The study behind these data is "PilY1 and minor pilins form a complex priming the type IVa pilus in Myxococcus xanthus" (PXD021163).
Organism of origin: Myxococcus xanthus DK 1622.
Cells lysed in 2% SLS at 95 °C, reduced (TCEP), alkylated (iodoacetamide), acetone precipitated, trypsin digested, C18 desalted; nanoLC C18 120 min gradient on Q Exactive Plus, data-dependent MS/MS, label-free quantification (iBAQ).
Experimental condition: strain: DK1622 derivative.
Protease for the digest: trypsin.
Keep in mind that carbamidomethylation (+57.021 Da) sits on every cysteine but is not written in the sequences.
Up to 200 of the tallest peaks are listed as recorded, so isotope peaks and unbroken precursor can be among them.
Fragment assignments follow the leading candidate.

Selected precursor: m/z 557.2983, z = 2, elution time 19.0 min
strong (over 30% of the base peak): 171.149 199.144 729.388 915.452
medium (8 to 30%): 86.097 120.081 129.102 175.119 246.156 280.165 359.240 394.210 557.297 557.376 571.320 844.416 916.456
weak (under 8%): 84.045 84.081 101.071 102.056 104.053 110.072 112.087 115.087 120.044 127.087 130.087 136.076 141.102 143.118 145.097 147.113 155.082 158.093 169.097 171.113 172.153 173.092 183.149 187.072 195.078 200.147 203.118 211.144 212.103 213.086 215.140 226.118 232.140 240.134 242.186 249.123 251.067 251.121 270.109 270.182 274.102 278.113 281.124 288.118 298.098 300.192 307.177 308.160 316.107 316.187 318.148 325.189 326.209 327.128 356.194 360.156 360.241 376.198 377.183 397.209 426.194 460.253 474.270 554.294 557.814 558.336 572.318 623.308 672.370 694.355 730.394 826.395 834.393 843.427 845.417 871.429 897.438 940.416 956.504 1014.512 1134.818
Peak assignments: 86.097 is imm L/I | 112.087 is imm R-NH3 | 143.118 is internal VA-CO | 158.093 is y1-NH3 | 171.113 is internal VA | 171.149 is a2 | 172.153 is a2 isotope | 175.119 is y1 | 187.072 is internal AD | 199.144 is b2 | 200.147 is b2 isotope | 213.086 is internal PD | 242.186 is a3 | 270.182 is b3 | 274.102 is internal DGT | 356.194 is y7-H2O++ | 359.240 is y3 | 360.241 is y3 isotope | 397.209 is internal PDAL | 474.270 is y4 | 554.294 is y5-NH3 | 557.297 is parent++ | 571.320 is y5 | 572.318 is y5 isotope | 672.370 is y6 | 729.388 is y7 | 730.394 is y7 isotope | 826.395 is b9 | 844.416 is y8 | 845.417 is y8 isotope | 897.438 is y9-H2O | 915.452 is y9 | 916.456 is y9 isotope
Best match: VVADGTPDALR
Est. probability: 0.99
Chemical formula: C47H80N14O17
Theoretical neutral mass: 1112.5826 Da
Intensity explained: 65%
Backbone bonds with an ion: 9 of 10
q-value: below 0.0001
Measured neutral mass: 1112.582 Da